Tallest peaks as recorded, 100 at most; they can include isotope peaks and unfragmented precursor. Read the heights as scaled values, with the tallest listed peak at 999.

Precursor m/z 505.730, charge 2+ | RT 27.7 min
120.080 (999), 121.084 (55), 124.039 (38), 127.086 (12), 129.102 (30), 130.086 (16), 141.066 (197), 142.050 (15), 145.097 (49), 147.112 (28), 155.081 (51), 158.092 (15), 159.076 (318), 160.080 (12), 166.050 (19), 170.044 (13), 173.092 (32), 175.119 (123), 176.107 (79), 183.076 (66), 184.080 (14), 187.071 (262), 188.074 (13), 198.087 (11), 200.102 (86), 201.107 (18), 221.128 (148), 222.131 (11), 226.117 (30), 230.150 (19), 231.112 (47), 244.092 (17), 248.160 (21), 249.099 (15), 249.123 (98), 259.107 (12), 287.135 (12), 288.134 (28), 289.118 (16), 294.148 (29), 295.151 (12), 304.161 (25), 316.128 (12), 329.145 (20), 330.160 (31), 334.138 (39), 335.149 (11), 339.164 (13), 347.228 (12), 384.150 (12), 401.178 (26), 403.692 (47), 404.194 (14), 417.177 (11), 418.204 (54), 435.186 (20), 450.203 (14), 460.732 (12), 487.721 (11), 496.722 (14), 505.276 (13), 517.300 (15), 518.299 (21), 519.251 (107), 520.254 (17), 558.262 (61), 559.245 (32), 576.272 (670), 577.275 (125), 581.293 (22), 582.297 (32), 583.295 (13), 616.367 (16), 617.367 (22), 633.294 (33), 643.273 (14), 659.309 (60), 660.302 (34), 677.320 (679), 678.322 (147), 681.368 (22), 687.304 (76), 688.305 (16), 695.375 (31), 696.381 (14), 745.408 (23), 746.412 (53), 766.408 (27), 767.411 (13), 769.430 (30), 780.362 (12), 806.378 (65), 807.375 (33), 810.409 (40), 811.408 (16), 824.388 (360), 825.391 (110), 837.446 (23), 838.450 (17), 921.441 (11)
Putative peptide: GEFTGTNER, probability 99%
PTMs: none
Elemental formula: C41H63N13O17
Monoisotopic mass: 1009.4465 Da
Share of listed intensity explained: 74%
Bond coverage: 7 of 8
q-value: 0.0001
Annotated peaks: 175.12 -> y1; 304.16 -> y2; 418.20 -> y3; 519.25 -> y4; 576.27 -> y5; 677.32 -> y6; 339.16 -> y6^2+; 824.39 -> y7; 187.07 -> b2; 334.14 -> b3; 435.19 -> b4; 158.09 -> y1-NH3; 287.14 -> y2-NH3; 401.18 -> y3-NH3; 558.26 -> y5-H2O; 559.25 -> y5-NH3; 659.31 -> y6-H2O; 330.16 -> y6-H2O^2+; 806.38 -> y7-H2O; 403.69 -> y7-H2O^2+; 316.13 -> b3-H2O; 417.18 -> b4-H2O; 159.08 -> a2; 496.72 -> precursor-H2O^2+; 221.13 -> int(FT-CO); 231.11 -> int(FT-H2O); 244.09 -> int(NE); 249.12 -> int(FT); 120.08 -> imm(F); 121.08 -> imm(F) isotope; 160.08 -> a2 isotope; 188.07 -> b2 isotope; 222.13 -> int(FT-CO) isotope; 404.19 -> y7-H2O^2+ isotope; 520.25 -> y4 isotope; 577.28 -> y5 isotope; 678.32 -> y6 isotope; 807.38 -> y7-H2O isotope; 825.39 -> y7 isotope

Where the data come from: Sample: Marchantia polymorpha. The proteins had been digested by trypsin. Measured on Orbitrap Exploris 480 (HCD).